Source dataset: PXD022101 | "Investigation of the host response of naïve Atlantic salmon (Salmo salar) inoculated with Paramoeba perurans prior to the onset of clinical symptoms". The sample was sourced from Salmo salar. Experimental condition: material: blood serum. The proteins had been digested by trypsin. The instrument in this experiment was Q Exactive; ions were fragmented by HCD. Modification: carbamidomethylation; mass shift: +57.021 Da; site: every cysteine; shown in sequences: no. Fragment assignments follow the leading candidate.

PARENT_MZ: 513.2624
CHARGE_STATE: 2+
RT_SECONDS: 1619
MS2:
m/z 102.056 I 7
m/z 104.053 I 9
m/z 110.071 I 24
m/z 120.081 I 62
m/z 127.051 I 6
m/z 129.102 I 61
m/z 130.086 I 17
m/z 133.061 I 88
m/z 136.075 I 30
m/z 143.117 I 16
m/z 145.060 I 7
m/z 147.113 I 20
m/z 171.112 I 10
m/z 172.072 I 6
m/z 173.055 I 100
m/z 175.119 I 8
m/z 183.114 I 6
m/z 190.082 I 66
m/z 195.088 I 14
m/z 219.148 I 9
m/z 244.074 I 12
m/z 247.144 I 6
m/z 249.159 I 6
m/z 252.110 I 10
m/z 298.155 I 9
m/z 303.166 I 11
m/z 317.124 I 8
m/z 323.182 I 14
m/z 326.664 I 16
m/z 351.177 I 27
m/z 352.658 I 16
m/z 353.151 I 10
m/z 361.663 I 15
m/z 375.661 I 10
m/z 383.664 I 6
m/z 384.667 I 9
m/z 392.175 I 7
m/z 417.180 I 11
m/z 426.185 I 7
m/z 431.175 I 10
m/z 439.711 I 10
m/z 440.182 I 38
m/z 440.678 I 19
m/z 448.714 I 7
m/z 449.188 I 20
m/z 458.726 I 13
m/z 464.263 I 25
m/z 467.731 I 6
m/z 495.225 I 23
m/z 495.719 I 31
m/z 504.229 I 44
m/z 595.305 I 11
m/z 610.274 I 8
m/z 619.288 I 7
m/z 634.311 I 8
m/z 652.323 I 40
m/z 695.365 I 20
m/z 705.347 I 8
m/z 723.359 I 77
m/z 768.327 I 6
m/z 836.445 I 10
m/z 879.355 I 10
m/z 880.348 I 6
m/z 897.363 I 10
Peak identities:
- 104.05: immonium M
- 110.07: immonium H
- 133.06: y1
- 143.12: int. IG-CO
- 171.11: int. IG
- 172.07: y2-H2O
- 173.06: y2-NH3
- 190.08: y2
- 195.09: b2
- 252.11: b3
- 298.16: b6++
- 303.17: y3
- 323.18: a4
- 326.66: b7++
- 351.18: b4
- 464.26: b5
- 595.31: b6
- 634.31: b7-H2O
- 652.32: b7
- 695.37: a8
- 705.35: b8-H2O
- 723.36: b8
- 836.45: b9
Suggested sequence: HGGVIMGAIGN (confidence 99%)
Modifications: none; Elemental formula: C43H72N14O13S; Theoretical neutral mass: 1024.5124 Da; Precursor mass error: -2.1 ppm; Backbone bonds with an ion: 9 of 10; Organism: Salmo salar; Order not shown by the fragments: H1-G2